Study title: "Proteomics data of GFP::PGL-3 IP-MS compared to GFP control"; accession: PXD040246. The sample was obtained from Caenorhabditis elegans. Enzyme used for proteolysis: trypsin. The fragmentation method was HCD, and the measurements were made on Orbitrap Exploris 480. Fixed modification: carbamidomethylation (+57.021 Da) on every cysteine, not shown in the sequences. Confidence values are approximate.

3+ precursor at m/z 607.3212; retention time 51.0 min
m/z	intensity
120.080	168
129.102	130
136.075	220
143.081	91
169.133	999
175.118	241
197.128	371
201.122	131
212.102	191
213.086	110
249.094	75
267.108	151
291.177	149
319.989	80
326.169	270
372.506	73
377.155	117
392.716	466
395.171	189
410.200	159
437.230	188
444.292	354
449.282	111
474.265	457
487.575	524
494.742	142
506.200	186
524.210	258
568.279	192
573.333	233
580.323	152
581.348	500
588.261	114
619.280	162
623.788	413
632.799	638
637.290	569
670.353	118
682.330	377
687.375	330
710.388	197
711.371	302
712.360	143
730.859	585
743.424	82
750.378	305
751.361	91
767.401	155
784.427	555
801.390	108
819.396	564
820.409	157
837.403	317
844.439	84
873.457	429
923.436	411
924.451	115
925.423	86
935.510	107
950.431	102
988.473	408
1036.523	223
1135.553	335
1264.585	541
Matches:
1. VVIHMMPDLPNVGLER, firm
Molecular formula: C80H134N22O22S2 | Precursor error: -3.7 ppm | Cleavages seen: 9 of 15 | From protein: Elongator complex protein 3 (elpc-3, Q23651) | Position in protein: 277-292 | Protein's organism: Caenorhabditis elegans | Measured neutral mass: 1818.942 Da
Fragment assignments: y7+ (784.427); y7++ (392.716); y4+ (474.265); b8+ (923.436); y6+ (687.375); b14-NH3++ (750.378); b6+ (711.371); internal PDL (326.169); y1+ (175.118); y5+ (573.333); b9+ (1036.523); y7-NH3+ (767.401); b5+ (580.323); y6-NH3+ (670.353); b4+ (449.282)